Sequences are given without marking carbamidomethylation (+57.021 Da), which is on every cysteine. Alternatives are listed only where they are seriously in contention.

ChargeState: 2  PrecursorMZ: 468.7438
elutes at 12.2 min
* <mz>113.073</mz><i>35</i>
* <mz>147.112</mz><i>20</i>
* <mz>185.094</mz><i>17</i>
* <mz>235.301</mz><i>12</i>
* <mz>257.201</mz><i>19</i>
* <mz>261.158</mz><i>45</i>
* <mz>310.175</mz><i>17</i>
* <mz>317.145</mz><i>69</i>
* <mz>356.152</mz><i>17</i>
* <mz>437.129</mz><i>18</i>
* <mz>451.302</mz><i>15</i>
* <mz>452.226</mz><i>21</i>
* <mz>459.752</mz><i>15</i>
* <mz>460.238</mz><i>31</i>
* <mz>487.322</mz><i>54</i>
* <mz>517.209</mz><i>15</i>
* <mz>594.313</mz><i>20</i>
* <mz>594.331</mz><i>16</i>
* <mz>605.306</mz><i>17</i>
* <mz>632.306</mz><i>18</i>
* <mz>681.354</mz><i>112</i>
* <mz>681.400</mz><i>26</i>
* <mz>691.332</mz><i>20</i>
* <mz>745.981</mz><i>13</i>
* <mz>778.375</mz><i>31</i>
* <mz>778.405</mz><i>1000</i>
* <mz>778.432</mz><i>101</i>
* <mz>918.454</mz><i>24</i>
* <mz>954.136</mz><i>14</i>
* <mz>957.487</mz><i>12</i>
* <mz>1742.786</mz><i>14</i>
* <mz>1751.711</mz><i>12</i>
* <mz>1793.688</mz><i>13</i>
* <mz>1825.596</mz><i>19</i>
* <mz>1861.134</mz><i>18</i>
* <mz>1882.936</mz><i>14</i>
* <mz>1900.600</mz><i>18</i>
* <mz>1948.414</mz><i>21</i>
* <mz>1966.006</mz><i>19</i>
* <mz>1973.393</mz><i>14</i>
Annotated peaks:
- y1, 147.112
- y2, 310.175
- y6, 681.354
- y7, 778.405
- internal PSGN, 356.152
- internal PSGNLY, 632.306
Top candidate: GTPSGNLYK
Conf.: 95%
Not ruled out: none close
Modified residues: none | Formula: C41H65N11O14 | Mass error: +1.9 ppm | Share of listed intensity explained: 59% | Backbone bonds with an ion: 4 of 8 | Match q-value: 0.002 | Measured neutral mass: 935.473 Da | Stretches of unproven order: G1-T2, S4-L7

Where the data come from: Proteolysis: trypsin. Analysis was carried out on TripleTOF 6600.